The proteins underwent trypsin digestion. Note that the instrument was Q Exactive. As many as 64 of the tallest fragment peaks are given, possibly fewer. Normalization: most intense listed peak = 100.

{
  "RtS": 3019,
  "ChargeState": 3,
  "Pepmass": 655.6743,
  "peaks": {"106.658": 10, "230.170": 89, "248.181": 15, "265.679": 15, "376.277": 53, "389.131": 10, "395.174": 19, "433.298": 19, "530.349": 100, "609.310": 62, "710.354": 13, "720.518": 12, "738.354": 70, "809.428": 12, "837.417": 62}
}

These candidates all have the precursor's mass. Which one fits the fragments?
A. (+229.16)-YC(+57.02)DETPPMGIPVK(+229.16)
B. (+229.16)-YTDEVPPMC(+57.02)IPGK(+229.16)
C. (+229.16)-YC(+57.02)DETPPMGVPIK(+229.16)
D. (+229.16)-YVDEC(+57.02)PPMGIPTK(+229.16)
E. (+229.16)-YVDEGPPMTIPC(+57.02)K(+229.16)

B, (+229.16)-YTDEVPPMC(+57.02)IPGK(+229.16).

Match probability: 0.99
Peaks accounted for:
m/z 230.17: whole tag
m/z 265.68: y3^2
m/z 376.28: y1
m/z 389.13: internal PMC(+57.02)
m/z 433.30: y2
m/z 530.35: y3
m/z 609.31: b3
m/z 710.35: a4
m/z 738.35: b4
m/z 809.43: a5
m/z 837.42: b5